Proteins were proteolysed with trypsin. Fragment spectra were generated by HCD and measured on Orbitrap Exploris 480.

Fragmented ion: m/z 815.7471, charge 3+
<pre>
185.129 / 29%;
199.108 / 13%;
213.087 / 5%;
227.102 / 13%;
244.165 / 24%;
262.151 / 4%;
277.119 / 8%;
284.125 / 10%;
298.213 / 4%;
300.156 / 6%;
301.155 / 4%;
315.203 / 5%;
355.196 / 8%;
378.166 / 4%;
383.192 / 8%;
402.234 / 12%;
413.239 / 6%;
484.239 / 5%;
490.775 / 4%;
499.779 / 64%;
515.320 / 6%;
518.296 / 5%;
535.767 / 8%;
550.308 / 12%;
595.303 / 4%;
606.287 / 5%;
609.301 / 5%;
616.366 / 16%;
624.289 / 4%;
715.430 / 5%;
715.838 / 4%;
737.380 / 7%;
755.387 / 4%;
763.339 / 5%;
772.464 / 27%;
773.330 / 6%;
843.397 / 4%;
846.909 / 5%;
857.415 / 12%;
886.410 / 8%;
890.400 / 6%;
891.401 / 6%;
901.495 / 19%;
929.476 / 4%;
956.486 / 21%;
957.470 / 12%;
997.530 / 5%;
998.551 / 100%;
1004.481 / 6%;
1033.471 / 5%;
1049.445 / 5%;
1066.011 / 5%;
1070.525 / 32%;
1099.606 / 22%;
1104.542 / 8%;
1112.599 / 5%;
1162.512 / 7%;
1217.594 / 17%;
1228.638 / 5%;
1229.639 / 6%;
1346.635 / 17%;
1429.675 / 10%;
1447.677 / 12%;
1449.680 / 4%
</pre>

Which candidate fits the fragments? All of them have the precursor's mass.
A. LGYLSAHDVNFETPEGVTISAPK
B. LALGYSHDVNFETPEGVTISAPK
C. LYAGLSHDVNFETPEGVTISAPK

Choose B, LALGYSHDVNFETPEGVTISAPK.

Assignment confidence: 0.99
Peaks accounted for:
185.129	b2
199.108	int(TP)
227.102	int(PE)
244.165	y2
277.119	int(FE)
284.125	int(PEG)
298.213	b3
315.203	y3
378.166	int(FET)
383.192	int(PEGV)
402.234	y4
484.239	int(PEGVT)
490.775	y10-H2O 2+
499.779	y10 2+
515.320	y5
518.296	b5
535.767	b10 2+
550.308	y11 2+
609.301	b11 2+
616.366	y6
715.430	y7
715.838	b13-NH3 2+
772.464	y8
857.415	b8
901.495	y9
956.486	b9
998.551	y10
1066.011	b20 2+
1070.525	b10
1099.606	y11
1217.594	b11
1228.638	y12
1229.639	y12 isotope
1346.635	b12
1429.675	b13-H2O
1447.677	b13